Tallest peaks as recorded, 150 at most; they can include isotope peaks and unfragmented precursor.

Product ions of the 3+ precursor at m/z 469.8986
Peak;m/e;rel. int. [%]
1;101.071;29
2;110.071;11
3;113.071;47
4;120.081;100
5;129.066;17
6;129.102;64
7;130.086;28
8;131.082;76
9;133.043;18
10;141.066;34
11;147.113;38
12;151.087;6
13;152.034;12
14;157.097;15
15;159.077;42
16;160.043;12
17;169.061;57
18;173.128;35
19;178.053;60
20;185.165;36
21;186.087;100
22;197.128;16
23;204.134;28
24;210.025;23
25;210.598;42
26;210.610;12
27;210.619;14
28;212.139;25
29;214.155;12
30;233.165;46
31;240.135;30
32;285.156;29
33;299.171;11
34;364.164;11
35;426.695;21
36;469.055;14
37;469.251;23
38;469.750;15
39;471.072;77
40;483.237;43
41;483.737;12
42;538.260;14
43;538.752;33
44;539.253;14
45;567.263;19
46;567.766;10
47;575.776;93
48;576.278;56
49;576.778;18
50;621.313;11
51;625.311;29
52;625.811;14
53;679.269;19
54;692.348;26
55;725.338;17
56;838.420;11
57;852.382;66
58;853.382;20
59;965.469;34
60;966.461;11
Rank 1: GTVGQIC[+57.0215]ARTC[+57.0215]GK, 99%
Formula: C55H98N20O19S2
Matched intensity: 59%
Residues the ladder does not order: G1-T2, G4-Q5, R9-T10
Ions assigned: immonium Q at 101.07 | y_1-H2O at 129.10 | y_1-NH3 at 130.09 | a_2 at 131.08 | immonium C(cam) at 133.04 | b_2-H2O at 141.07 | y_1 at 147.11 | int(VG) at 157.10 | b_2 at 159.08 | int(GQ) at 186.09 | y_2 at 204.13 | b_3-H2O at 240.14 | int(VGQ) at 285.16 | int(GQI) at 299.17 | y_3 at 364.16 | y_7 2+ at 426.70 | y_8 2+ at 483.24 | y_8 2+ isotope at 483.74 | y_9-H2O 2+ at 538.26 | y_9-NH3 2+ at 538.75 | y_9-NH3 2+ isotope at 539.25 | y_10-NH3 2+ at 567.26 | y_10-NH3 2+ isotope at 567.77 | y_10 2+ at 575.78 | y_10 2+ isotope at 576.28 | y_10 2+ 2nd isotope at 576.78 | y_5 at 621.31 | y_11 2+ at 625.31 | y_11 2+ isotope at 625.81 | y_6 at 692.35 | y_7 at 852.38 | y_7 isotope at 853.38 | y_8 at 965.47

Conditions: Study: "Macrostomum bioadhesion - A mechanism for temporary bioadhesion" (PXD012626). Sample organism: Macrostomum lignano. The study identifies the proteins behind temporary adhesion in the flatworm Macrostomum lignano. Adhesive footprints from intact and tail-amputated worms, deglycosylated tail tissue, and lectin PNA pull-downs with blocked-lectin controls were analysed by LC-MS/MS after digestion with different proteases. enzyme=trypsin. MS/MS on Q Exactive, fragmentation by HCD.